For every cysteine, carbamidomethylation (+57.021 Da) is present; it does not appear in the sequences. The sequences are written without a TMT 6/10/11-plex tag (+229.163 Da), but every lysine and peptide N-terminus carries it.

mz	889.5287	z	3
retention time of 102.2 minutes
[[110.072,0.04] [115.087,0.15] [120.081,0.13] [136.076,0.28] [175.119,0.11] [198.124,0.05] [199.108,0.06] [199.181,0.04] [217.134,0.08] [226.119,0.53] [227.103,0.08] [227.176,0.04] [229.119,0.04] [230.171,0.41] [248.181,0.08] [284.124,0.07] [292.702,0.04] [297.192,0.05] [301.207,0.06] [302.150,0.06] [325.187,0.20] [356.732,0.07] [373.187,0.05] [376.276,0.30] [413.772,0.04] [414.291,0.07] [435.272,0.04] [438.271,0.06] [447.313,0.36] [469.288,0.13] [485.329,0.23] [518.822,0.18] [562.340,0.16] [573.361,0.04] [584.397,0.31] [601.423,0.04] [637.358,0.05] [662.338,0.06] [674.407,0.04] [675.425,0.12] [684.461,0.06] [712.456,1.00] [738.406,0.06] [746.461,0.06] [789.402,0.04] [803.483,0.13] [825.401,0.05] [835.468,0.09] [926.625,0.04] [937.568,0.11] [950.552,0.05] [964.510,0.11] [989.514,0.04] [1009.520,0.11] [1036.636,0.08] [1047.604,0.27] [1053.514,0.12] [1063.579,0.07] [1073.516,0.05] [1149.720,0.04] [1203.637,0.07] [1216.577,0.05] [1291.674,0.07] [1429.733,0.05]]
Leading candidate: ALAVQPQVLLLDEPFGALDAK
Probability: 99%
Precursor mass error: +6.8 ppm | Share of listed intensity explained: 67% | Cleavages seen: 17 of 20 | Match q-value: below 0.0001 | Protein match: Sulfate/thiosulfate import ATP-binding protein CysA (cysA, P14788) | Protein's organism: Synechococcus elongatus | Neutral mass: 2665.564 Da | Residues whose order the peaks leave open: P6-Q7, D12-E13
Identified fragments: F immonium = 120.081, QP-CO internal = 198.124, EP-CO internal = 199.108, LL-CO internal = 199.181, QP internal = 226.119, EP internal = 227.103, LL internal = 227.176, LD internal = 229.119, cleaved tag = 230.171, b1 = 301.207, PFG internal = 302.150, VQP internal = 325.187, PFGA internal = 373.187, y1 = 376.276, b2 = 414.291, PQVL internal = 438.271, y2 = 447.313, b3 = 485.329, y3 = 562.340, b4 = 584.397, y4 = 675.425, a5 = 684.461, b5 = 712.456, y5 = 746.461, y6 = 803.483, b7 = 937.568, y7 = 950.552, b8 = 1036.636, y8 = 1047.604, b9 = 1149.720, y10 = 1291.674
Probable co-eluting peptide: M[+15.9949]LFTYGDTPEGM[+15.9949]VESALEFLR/3 at m/z 889.77, with y1 = 175.119, y3 = 435.272, b3 = 637.358, b4 = 738.406, y7 = 835.468, y8 = 964.510, y9 = 1063.579, b7 = 1073.516

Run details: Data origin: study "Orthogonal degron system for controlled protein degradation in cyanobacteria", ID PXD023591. The origin of the sample is Synechococcus elongatus PCC 7942 = FACHB-805. Acetone precipitation, TFE-assisted reduction/alkylation, trypsin/LysC digestion, C18 StageTip cleanup, TMT labelling and pooling; nanoLC C18 125-min gradient on Q Exactive HF-X, top-15 HCD DDA. The enzyme used for digestion was trypsin.